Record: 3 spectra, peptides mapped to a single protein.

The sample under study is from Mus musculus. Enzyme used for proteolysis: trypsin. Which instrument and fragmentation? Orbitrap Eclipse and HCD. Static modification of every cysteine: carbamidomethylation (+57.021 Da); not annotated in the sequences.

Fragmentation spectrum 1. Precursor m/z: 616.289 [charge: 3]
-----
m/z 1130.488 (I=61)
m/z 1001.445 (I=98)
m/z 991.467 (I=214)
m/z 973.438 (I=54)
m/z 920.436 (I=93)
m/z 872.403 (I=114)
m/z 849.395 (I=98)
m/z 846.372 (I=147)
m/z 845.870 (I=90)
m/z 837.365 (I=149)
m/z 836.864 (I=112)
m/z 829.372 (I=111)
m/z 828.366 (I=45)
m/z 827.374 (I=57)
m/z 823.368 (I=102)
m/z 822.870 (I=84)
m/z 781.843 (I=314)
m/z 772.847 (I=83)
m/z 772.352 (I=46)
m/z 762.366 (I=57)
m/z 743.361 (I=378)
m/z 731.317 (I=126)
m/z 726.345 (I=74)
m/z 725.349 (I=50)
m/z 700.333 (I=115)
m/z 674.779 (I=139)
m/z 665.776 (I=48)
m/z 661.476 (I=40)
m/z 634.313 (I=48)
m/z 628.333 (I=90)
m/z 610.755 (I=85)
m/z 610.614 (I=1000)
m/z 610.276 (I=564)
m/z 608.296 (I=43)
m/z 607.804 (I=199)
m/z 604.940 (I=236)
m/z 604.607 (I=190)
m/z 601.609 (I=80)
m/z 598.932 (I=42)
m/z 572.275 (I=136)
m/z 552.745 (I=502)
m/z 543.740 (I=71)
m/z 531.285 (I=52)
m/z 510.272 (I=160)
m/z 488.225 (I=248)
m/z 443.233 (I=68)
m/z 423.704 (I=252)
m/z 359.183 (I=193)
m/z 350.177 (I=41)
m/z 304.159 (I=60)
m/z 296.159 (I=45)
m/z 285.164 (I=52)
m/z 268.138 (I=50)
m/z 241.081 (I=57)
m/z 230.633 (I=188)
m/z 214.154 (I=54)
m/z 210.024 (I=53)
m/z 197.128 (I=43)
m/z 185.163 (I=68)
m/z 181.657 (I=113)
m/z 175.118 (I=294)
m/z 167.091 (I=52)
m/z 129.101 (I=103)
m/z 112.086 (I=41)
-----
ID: QRTLEDEEEQERER (confidence 0.99)
Peak labels: 112.09 immonium R-NH3, 175.12 y1, 230.63 y3++, 268.14 b2-NH3, 285.16 b2, 304.16 y2, 350.18 y5-H2O++, 359.18 y5++, 423.70 y6++, 443.23 y3-NH3, 488.23 y7++, 543.74 y8-H2O++, 552.75 y8++, 572.28 y4-NH3, 610.28 precursor-H2O+++, 610.61 precursor-NH3+++, 628.33 b5, 665.78 y10-H2O++, 674.78 y10++, 700.33 y5-NH3, 725.35 b6-H2O, 731.32 y11++, 743.36 b6, 772.35 b12++, 772.85 b12++ isotope, 781.84 y12++, 829.37 y6-NH3, 836.86 b13++, 837.37 b13++ isotope, 872.40 b7, 1001.45 b8, 1130.49 b9
Probably co-isolated: QIAASSQESVGR, 2+, precursor 616.81. Ions: 762.37 y7, 849.40 y8, 920.44 y9, 991.47 y10

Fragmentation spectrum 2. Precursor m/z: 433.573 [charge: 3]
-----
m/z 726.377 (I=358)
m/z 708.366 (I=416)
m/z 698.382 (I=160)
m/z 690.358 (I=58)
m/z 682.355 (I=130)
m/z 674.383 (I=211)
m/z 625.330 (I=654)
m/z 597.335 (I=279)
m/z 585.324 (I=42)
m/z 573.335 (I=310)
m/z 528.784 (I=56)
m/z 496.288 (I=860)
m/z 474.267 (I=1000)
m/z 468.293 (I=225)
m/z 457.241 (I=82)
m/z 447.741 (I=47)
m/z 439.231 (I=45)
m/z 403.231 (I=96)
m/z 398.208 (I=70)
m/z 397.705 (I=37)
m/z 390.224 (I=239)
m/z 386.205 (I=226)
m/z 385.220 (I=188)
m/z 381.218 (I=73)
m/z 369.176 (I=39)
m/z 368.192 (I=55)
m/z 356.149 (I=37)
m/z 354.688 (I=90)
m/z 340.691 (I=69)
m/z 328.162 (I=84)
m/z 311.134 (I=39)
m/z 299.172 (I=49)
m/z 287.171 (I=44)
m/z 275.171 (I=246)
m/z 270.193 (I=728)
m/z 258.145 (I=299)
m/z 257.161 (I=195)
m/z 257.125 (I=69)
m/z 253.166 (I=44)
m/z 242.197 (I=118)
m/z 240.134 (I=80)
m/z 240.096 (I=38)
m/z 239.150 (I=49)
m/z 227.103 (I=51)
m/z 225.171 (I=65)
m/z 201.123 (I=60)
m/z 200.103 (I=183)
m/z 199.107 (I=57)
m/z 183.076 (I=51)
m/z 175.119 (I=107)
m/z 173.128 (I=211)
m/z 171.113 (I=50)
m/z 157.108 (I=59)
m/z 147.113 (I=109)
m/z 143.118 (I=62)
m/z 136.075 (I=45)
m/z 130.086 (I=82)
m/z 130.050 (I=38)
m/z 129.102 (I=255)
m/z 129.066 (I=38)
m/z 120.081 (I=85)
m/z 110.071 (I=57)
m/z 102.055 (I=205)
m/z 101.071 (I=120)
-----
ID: RLPEETVAQQK (confidence 0.99)
Peak labels: 101.07 immonium Q, 102.06 immonium E, 129.10 y1-H2O, 130.09 y1-NH3, 143.12 internal VA-CO, 147.11 y1, 171.11 internal VA, 173.13 internal TV-CO, 175.12 b3-H2O++, 199.11 internal PE-CO, 200.10 internal AQ, 201.12 internal TV, 227.10 internal PE, 240.13 b4-NH3++, 242.20 a2, 253.17 b2-NH3, 257.13 internal QQ, 257.16 y2-H2O, 258.15 y2-NH3, 270.19 b2, 275.17 y2, 287.17 y5++, 299.17 internal VAQ, 328.16 internal AQQ, 354.69 b6-H2O++, 385.22 y3-H2O, 386.21 y3-NH3, 403.23 y3, 457.24 y4-NH3, 468.29 a4, 474.27 y4, 496.29 b4, 573.34 y5, 597.34 a5, 625.33 b5, 674.38 y6, 698.38 a6, 708.37 b6-H2O, 726.38 b6

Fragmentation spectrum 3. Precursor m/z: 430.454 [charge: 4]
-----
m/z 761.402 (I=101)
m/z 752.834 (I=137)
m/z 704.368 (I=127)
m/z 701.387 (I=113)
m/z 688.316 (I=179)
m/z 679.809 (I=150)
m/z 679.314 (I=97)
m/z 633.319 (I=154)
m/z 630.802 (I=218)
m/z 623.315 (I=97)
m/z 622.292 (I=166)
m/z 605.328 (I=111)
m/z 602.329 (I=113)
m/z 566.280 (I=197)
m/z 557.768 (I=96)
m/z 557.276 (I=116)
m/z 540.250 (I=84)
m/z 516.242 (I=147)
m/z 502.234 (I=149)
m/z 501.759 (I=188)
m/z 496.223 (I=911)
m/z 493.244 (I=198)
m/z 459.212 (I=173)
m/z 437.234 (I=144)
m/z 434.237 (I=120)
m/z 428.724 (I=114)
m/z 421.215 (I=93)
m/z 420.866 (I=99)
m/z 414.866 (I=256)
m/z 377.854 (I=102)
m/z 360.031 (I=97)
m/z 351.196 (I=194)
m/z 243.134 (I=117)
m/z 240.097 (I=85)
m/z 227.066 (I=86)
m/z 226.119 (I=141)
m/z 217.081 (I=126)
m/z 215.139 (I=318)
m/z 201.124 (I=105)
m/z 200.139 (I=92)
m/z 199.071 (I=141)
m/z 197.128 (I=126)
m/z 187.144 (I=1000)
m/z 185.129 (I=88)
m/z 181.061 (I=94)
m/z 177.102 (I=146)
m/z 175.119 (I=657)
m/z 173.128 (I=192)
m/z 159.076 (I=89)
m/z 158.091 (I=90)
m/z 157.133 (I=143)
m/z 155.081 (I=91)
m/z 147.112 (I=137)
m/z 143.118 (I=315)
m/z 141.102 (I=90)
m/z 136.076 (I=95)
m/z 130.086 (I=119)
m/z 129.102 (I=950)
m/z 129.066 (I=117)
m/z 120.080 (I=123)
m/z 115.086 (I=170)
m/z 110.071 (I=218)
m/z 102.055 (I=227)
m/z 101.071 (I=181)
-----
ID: TLEDEEEQERERR (confidence 0.99)
Peak labels: 101.07 immonium Q, 102.06 immonium E, 158.09 y1-NH3, 175.12 y1, 187.14 a2, 197.13 b2-H2O, 215.14 b2, 377.85 y8+++, 420.87 y9+++, 428.72 y6-NH3++, 437.23 y6++, 459.21 b4, 493.24 y7-NH3++, 501.76 y7++, 502.23 y11+++, 557.28 y8-H2O++, 557.77 y8-NH3++, 566.28 y8++, 622.29 y9-NH3++, 630.80 y9++, 679.31 y10-H2O++, 679.81 y10-NH3++, 688.32 y10++, 752.83 y11++

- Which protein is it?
  Ladinin-1 (Lad1, P57016).

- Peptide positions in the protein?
  QRTLEDEEEQERER (17-30), TLEDEEEQERERR (19-31), RLPEETVAQQK (170-180).

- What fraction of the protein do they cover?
  The protein has 528 residues and they cover 26 of them (5%).